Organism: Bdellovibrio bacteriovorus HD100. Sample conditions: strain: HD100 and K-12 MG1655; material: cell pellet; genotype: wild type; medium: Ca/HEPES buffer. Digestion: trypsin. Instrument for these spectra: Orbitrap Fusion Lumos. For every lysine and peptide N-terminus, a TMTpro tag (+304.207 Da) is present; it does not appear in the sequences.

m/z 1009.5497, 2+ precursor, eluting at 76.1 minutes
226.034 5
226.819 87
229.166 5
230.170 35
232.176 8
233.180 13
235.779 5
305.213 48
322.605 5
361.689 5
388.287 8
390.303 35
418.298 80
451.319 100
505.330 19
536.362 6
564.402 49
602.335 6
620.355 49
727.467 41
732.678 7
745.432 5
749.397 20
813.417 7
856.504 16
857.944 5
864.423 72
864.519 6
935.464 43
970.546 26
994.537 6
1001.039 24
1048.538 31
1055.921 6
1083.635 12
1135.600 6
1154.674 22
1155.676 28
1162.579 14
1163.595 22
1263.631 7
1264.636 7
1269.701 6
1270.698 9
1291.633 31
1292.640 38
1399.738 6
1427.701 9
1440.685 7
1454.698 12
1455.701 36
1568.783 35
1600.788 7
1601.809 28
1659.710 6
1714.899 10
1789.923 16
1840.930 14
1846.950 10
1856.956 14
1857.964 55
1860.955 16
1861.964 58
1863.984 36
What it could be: {"ISDEDALNEYLK": "confident, 99%"}
Calculated monoisotopic mass: 2017.0865 Da | Error: -0.8 ppm | Intensity explained: 58%
Peak assignments:
- 451.319: y1
- 564.402: y2
- 727.467: y3
- 856.504: y4
- 970.546: y5
- 1083.635: y6
- 1154.674: y7
- 1269.701: y8
- 1600.788: y11
- 418.298: b1
- 505.330: b2
- 620.355: b3
- 749.397: b4
- 864.423: b5
- 935.464: b6
- 1048.538: b7
- 1162.579: b8
- 1291.633: b9
- 1454.698: b10
- 602.335: b3-H2O
- 390.303: a1
- 1263.631: a9
- 1001.039: parent-NH3++
- 305.213: intact tag
- 1155.676: y7 isotope
- 1264.636: a9 isotope
- 1270.698: y8 isotope
- 1292.640: b9 isotope